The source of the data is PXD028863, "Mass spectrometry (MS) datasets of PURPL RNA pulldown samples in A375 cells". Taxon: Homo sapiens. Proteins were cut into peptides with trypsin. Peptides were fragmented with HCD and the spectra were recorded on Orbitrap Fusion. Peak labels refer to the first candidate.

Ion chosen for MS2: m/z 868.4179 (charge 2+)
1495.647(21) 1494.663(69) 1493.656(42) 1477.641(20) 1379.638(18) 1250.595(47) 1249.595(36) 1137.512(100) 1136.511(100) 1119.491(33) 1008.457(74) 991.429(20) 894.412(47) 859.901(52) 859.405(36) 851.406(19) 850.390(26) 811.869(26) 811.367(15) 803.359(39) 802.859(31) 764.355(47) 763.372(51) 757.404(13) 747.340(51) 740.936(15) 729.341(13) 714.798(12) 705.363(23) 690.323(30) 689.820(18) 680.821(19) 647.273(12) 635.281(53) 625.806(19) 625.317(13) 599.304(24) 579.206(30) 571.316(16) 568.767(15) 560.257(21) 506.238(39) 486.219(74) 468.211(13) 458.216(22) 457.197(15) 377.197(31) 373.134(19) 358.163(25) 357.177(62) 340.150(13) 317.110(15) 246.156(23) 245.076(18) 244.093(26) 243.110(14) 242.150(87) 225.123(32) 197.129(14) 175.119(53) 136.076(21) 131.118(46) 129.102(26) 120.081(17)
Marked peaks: {"y1 +R": 175.119, "y2 +A": 246.156, "y3 +M": 377.197, "y4 +E": 506.238, "y5 +E": 635.281, "y6 +K": 763.372, "y7 +M": 894.412, "y8 +N": 1008.457, "y9 +Q": 1136.511, "y9(2+)": 568.767, "y10 +I": 1249.595, "y11(2+) +E": 689.820, "y12 +D": 1493.656, "y12(2+)": 747.340, "y13(2+) +Q": 811.367, "b2 +LQ": 242.150, "b3 +D": 357.177, "b4 +E": 486.219, "b5 +I": 599.304, "y8-NH3": 991.429, "y9-NH3": 1119.491, "y9-NH3(2+)": 560.257, "y11-H2O(2+)": 680.821, "y13-NH3(2+)": 802.859, "b2-NH3": 225.123, "b3-NH3": 340.150, "b4-H2O": 468.211, "prec-NH3(2+)": 859.405, "internal QN": 243.110, "internal QD": 244.093, "internal DE": 245.076, "internal DEI": 358.163, "internal QDE": 373.134, "y11(2+) 13C": 690.323, "y13-NH3(2+) 13C": 803.359, "y13(2+) 13C": 811.869, "prec-NH3(2+) 13C": 859.901, "y9 13C": 1137.512, "y10 13C": 1250.595, "y12 13C": 1494.663}
Interpretation: LQDEIQNMKEEMAR picked at isotope +1
Estimated probability: 0.90
Competing matches: none close
Modifications: none | Explained intensity: 76% | Backbone bonds with an ion: 13 of 13 | Taxon: Homo sapiens | Observed mass: 1734.821 Da (M+1 peak) | Residues the ladder does not order: none